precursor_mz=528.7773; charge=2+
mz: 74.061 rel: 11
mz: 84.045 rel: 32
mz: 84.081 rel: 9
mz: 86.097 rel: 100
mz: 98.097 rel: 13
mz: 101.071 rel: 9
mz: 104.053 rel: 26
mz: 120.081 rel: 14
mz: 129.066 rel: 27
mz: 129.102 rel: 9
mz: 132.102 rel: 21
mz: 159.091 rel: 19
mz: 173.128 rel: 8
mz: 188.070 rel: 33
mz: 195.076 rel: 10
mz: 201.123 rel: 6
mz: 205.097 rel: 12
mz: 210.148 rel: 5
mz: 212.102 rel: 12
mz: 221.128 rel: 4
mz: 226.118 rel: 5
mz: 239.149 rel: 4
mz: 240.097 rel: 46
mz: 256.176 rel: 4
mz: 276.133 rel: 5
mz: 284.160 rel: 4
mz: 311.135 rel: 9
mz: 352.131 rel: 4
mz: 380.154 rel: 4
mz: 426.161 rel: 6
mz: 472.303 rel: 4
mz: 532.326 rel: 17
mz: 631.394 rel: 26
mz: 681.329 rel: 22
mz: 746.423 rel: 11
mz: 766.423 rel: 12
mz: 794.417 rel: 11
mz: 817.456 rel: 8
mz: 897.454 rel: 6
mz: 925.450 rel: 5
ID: (-17.03)-QQADVRLML
Est. probability: 99%
Modifications: cyclisation to pyroglutamate on the N-terminus; Precursor error: -3.1 ppm; Backbone bonds with an ion: 7 of 8; Taxon: Homo sapiens; Precursor neutral mass: 1055.540 Da; Order taken from the database: Q1-Q2
Matched peaks:
- 84.045: a1
- 86.097: immonium L/I
- 101.071: immonium Q
- 104.053: immonium M
- 132.102: y1
- 212.102: a2
- 240.097: b2
- 256.176: internal VR
- 311.135: b3
- 426.161: b4
- 532.326: y4
- 631.394: y5
- 681.329: b6
- 746.423: y6
- 766.423: a7
- 794.417: b7
- 817.456: y7
- 897.454: a8
- 925.450: b8

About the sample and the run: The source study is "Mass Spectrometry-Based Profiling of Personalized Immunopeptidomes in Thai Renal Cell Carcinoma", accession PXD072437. Sample source (organism): Homo sapiens. Sample conditions: material: kidney tumour tissue; clinical group: renal cell carcinoma; extract: HLA class I immunopeptides (W6/32 immunoprecipitation); fraction: 6. The experiment did not involve protease digestion of the sample. MS/MS acquired on Q Exactive HF.